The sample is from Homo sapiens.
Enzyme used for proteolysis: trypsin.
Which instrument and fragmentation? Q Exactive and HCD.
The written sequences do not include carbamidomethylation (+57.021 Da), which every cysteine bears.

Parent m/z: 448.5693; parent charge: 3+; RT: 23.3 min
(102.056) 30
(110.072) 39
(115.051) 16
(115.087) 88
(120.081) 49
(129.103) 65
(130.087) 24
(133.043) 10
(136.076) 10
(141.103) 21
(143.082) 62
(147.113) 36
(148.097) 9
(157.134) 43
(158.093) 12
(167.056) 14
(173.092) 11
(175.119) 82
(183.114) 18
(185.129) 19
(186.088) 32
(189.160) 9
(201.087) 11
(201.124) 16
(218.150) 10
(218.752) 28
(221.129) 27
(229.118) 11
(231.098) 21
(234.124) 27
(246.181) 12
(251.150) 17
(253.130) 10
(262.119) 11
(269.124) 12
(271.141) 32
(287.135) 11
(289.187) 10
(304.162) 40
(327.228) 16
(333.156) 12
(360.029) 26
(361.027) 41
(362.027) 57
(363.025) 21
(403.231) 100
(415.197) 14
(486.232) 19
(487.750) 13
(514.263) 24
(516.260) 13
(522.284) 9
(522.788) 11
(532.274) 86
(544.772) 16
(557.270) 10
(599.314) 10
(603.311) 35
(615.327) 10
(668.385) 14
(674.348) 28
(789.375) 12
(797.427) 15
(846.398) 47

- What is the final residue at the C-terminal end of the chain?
  R, arginine.

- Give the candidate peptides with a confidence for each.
  AAIK(gg)GDAAEVER
Probability: 99%
Not ruled out: none

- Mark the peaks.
  102.056,immonium E
115.087,a2
143.082,b2
158.093,y1-NH3
175.119,y1
287.135,y2-NH3
304.162,y2
403.231,y3
415.197,internal K(gg)GD
486.232,internal K(gg)GDA
514.263,y4-H2O
532.274,y4
544.772,y9^2+
603.311,y5
674.348,y6
789.375,y7
846.398,y8

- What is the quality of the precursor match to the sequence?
  The error is +1.5 ppm, given a calculated m/z of 448.5686.